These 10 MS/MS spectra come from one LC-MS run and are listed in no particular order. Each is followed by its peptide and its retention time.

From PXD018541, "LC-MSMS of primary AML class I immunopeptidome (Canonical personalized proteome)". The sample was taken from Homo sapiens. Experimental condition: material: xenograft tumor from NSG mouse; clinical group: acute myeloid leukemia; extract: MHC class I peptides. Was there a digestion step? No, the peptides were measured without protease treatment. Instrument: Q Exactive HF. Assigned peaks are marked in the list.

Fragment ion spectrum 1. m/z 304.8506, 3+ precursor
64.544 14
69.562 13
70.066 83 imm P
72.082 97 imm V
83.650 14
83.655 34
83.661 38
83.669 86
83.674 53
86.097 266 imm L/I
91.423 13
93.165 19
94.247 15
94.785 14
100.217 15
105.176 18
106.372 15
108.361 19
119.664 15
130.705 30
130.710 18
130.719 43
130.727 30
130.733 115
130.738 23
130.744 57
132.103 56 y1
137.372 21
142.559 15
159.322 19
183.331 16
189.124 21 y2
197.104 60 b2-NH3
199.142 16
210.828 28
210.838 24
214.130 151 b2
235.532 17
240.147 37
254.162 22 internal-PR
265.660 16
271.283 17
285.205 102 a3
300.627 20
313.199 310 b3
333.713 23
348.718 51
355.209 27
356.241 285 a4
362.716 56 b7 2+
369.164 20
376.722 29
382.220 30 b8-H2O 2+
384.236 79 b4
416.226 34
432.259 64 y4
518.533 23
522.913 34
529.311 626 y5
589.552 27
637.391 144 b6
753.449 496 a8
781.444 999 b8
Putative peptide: GRVAPRSGL
Confidence in the match: 99%
Not ruled out: n/a
Eluted at 27.9 min

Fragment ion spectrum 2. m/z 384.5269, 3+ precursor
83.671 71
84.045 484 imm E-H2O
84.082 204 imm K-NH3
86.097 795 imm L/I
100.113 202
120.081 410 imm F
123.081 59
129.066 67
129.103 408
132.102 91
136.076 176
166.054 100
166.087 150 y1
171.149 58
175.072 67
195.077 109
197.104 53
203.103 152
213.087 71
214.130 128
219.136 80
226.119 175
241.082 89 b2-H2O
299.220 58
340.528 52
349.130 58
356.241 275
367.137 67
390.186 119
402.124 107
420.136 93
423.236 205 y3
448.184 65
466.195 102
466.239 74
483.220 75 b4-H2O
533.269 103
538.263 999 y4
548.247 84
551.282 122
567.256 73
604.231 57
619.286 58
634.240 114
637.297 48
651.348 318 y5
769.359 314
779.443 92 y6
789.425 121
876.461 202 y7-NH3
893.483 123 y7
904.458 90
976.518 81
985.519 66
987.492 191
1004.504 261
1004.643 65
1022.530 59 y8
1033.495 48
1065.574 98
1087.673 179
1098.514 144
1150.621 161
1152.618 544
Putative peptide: EENKIDRTF
Confidence in the match: 99%
Not ruled out: n/a
Eluted at 42.0 min

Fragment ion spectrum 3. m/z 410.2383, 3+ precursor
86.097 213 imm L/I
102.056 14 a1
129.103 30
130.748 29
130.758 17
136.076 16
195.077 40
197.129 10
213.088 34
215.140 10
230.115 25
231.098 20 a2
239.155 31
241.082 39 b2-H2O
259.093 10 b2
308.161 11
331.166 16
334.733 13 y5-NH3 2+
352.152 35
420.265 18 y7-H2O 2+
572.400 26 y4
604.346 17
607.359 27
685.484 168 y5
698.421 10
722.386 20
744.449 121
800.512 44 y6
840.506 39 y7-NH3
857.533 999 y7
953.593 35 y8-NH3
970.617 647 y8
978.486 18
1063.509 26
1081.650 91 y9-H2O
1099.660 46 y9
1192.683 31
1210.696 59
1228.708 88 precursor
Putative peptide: EEIGDLKRRL
Confidence in the match: 99%
Not ruled out: n/a
Eluted at 54.9 min

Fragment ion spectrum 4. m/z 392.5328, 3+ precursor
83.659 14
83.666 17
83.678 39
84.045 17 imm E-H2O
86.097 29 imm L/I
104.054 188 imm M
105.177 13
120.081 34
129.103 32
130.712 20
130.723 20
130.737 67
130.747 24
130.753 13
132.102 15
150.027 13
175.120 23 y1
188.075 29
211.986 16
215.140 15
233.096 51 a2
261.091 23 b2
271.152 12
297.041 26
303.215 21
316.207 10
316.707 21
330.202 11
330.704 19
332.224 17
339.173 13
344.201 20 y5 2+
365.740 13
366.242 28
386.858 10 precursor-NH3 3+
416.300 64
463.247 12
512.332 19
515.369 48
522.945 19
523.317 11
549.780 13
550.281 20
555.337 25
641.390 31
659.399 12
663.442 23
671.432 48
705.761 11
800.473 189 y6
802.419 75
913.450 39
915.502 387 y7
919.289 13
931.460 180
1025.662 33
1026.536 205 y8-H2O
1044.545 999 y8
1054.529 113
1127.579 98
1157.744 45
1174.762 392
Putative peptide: MEDIERQVR
Confidence in the match: 90%
Not ruled out: MEDEVQRRL - 5%
Likely interfering peptide: NRIKFVIKR, 3+, precursor 391.92. Ions: b2 at 271.152, y2 at 303.215, y3 at 416.300, b4 at 512.332, y4 at 515.369, b5 at 659.399
Eluted at 42.5 min

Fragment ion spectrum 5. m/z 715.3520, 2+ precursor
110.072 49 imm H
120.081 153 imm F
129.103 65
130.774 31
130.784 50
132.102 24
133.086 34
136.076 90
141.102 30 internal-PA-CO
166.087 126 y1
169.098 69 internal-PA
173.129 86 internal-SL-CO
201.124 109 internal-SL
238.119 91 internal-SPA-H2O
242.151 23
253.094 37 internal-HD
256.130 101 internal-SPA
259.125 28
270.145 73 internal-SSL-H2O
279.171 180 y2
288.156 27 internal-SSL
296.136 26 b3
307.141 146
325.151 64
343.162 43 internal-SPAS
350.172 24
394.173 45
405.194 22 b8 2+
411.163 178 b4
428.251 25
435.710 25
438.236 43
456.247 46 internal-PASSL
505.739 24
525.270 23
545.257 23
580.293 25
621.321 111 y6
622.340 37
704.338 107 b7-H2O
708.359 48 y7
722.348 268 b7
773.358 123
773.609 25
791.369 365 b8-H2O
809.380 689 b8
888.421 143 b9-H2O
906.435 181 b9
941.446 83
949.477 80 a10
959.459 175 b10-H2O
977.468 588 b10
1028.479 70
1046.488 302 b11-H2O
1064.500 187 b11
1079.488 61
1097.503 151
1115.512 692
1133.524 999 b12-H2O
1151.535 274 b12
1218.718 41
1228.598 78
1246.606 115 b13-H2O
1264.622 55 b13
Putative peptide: SAHDPLTSPASSLF
Confidence in the match: 99%
Not ruled out: n/a
Eluted at 92.8 min

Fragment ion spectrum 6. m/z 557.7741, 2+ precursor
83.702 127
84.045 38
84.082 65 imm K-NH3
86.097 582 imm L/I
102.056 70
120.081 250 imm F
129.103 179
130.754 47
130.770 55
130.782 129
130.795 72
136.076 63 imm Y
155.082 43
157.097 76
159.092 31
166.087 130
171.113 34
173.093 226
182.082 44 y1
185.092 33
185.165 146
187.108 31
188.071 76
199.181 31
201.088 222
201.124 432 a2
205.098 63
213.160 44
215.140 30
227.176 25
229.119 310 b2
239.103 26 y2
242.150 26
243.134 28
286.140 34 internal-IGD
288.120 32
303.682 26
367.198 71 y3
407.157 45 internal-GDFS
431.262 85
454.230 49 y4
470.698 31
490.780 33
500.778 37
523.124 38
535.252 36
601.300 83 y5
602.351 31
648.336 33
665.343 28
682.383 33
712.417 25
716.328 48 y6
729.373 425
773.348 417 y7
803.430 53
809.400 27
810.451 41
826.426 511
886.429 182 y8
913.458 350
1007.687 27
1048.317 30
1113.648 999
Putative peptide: DLIGDFSKGY
Confidence in the match: 99%
Not ruled out: n/a
Eluted at 89.7 min

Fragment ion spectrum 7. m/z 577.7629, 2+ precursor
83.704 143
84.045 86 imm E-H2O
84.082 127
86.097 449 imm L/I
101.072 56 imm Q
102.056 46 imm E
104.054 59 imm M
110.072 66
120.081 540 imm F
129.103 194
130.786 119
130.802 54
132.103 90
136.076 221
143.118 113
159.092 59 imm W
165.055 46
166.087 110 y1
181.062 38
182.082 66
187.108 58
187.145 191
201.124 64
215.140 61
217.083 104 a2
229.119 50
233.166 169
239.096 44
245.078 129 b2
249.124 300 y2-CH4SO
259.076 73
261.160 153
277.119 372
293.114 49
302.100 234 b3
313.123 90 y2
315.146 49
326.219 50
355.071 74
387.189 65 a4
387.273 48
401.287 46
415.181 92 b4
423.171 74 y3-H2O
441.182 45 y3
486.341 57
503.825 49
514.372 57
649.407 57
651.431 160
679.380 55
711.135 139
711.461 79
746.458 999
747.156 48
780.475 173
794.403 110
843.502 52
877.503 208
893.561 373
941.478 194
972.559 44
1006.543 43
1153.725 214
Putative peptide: DEGILWQM[Oxidation]F
Confidence in the match: 99%
Not ruled out: n/a
Likely interfering peptide: FEMPYVVRL, 2+, precursor 577.31. Ions: y1 at 132.103, b2 at 277.119, y3 at 387.273, y4 at 486.341, y5 at 649.407, y6 at 746.458, y7 at 877.503, y8 at 1006.543
Eluted at 109.6 min

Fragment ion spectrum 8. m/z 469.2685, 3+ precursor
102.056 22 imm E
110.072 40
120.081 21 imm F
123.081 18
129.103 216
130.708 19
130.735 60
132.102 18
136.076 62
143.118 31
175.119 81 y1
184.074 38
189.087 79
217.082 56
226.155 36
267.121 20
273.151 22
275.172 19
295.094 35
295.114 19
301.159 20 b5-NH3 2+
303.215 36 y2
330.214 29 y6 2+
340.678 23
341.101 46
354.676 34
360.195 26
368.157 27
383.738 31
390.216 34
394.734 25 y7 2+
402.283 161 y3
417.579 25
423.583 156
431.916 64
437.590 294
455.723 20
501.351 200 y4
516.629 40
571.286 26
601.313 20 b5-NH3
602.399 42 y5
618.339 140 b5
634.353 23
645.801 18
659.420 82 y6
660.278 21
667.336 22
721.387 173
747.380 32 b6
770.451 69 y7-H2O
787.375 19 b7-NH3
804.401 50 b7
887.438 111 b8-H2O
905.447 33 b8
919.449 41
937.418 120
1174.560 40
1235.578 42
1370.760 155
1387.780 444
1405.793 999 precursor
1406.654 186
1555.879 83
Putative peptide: KRFADEGTVVKR
Confidence in the match: 99%
Not ruled out: n/a
Eluted at 25.5 min

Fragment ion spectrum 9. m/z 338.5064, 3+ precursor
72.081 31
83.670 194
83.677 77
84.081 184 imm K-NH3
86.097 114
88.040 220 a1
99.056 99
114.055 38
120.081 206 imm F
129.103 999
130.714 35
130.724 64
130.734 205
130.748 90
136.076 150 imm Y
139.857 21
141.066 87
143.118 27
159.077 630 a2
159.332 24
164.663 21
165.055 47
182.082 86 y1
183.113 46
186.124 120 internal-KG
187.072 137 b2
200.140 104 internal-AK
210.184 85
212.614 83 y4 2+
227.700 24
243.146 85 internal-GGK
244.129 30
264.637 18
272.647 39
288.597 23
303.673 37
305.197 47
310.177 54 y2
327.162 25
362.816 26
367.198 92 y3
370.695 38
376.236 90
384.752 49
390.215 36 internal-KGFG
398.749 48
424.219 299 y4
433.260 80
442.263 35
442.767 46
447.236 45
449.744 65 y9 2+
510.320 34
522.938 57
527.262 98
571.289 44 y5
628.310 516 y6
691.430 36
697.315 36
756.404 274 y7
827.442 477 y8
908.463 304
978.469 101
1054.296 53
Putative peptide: DAAKGFGGKY
Confidence in the match: 99%
Not ruled out: n/a
Eluted at 37.7 min

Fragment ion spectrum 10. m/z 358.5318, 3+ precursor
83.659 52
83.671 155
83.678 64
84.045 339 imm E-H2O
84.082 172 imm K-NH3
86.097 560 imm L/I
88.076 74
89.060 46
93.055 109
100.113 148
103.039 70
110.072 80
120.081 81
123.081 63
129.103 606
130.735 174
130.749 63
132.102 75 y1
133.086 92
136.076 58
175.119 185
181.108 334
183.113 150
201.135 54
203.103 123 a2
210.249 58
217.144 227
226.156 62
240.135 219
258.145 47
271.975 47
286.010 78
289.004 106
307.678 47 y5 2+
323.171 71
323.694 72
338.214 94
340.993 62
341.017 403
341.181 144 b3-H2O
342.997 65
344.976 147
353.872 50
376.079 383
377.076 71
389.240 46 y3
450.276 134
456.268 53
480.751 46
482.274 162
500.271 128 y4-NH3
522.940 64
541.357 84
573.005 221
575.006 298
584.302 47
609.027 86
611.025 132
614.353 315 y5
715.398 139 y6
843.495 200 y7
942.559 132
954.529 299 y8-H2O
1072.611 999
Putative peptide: TEKTPQEKL
Confidence in the match: 99%
Not ruled out: n/a
Eluted at 29.0 min